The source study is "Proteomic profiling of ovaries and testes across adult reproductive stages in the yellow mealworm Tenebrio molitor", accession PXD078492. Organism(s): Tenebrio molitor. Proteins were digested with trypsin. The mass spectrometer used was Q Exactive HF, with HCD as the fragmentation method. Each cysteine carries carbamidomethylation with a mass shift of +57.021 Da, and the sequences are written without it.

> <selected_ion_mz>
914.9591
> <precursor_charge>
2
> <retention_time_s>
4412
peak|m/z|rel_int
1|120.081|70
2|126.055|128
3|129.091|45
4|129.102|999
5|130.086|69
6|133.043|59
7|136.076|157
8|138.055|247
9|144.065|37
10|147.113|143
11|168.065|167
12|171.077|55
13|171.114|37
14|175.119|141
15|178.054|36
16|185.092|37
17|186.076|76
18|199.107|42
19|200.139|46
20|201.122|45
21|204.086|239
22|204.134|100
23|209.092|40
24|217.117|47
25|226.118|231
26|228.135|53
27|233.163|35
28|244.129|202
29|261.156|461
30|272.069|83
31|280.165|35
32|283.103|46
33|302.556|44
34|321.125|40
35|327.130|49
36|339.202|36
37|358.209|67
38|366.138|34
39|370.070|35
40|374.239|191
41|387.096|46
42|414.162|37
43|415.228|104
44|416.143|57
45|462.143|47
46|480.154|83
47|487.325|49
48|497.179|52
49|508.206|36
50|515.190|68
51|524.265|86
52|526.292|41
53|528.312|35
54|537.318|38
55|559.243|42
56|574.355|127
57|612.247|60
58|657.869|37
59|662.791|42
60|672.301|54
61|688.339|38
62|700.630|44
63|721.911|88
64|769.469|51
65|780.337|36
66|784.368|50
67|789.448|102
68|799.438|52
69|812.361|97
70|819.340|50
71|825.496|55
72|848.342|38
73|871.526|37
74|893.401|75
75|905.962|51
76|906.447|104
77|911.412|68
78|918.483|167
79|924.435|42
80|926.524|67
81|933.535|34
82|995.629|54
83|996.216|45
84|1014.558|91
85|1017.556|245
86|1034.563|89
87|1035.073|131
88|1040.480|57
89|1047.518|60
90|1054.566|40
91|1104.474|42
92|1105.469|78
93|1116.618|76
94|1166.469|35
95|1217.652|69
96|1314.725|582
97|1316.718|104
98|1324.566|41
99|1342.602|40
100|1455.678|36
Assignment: CQ[Ammonia-loss]DKPTVVESQSLIGGK, moderate, 75%
Measured neutral mass: 1827.904 Da
Annotated peaks:
m/z 129.102: y1-H2O
m/z 130.086: y1-NH3
m/z 133.043: a1
m/z 147.113: y1
m/z 171.114: int. IG
m/z 199.107: int. PT
m/z 201.122: int. TV
m/z 204.134: y2
m/z 228.135: int. IGG
m/z 244.129: y3-NH3
m/z 261.156: y3
m/z 272.069: b2
m/z 370.070: b3-NH3
m/z 374.239: y4
m/z 387.096: b3
m/z 487.325: y5
m/z 497.179: b4-H2O
m/z 515.190: b4
m/z 574.355: y6
m/z 612.247: b5
m/z 657.869: y13(2+)
m/z 662.791: b12-H2O(2+)
m/z 721.911: y14(2+)
m/z 784.368: a7
m/z 789.448: y8
m/z 812.361: b7
m/z 905.962: prec-H2O(2+)
m/z 906.447: prec-NH3(2+)
m/z 918.483: y9
m/z 1017.556: y10
m/z 1040.480: b9
m/z 1116.618: y11
m/z 1314.725: y13
m/z 1324.566: b12-H2O
m/z 1342.602: b12
m/z 1455.678: b13